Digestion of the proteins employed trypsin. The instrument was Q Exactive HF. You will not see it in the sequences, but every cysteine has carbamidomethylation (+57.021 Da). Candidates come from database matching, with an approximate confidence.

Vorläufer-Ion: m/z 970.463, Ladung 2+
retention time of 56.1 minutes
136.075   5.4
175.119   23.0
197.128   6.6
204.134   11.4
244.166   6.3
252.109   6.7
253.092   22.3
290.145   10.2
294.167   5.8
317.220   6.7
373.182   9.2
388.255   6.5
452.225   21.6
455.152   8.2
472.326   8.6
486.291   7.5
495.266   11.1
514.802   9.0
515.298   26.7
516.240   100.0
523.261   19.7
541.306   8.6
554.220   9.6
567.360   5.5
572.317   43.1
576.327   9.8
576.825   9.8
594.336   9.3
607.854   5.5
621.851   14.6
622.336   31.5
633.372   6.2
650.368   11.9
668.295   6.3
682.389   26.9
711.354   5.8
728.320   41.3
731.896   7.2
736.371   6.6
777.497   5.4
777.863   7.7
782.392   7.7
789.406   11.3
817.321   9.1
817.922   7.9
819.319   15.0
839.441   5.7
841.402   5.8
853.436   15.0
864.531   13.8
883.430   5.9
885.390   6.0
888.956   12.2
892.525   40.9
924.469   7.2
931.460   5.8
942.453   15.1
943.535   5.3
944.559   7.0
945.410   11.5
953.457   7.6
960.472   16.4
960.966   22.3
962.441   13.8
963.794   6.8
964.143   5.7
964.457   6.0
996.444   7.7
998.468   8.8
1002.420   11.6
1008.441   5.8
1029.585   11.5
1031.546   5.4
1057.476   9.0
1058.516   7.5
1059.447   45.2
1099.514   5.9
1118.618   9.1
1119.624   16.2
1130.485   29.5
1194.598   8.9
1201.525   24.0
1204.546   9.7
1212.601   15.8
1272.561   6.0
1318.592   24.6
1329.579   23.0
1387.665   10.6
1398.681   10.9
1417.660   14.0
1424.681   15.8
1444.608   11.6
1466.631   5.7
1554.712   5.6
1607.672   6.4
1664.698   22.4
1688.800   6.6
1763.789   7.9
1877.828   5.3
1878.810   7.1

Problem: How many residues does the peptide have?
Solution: The peptide has 17 residues.

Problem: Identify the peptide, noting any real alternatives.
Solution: GLSQHVNFDTIPDPEDR
ID confidence: very strong, 99%
Could also be: nothing close

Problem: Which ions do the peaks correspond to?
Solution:
175.119 y1 +R
290.145 y2 +D
516.240 y4 +PE
728.320 y6 +PD
841.402 y7 +I
942.453 y8 +T
1057.476 y9 +D
1204.546 y10 +F
1318.592 y11 +N
1417.660 y12 +V
1554.712 y13 +H
777.863 y13 2+
523.261 b5
622.336 b6 +V
736.371 b7 +N
883.430 b8 +F
998.468 b9 +D
1099.514 b10 +T
1212.601 b11 +I
1424.681 b13 +PD
1194.598 b11-H2O
495.266 a5
594.336 a6
452.225 int SQHV

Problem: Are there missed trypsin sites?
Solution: Count: 0.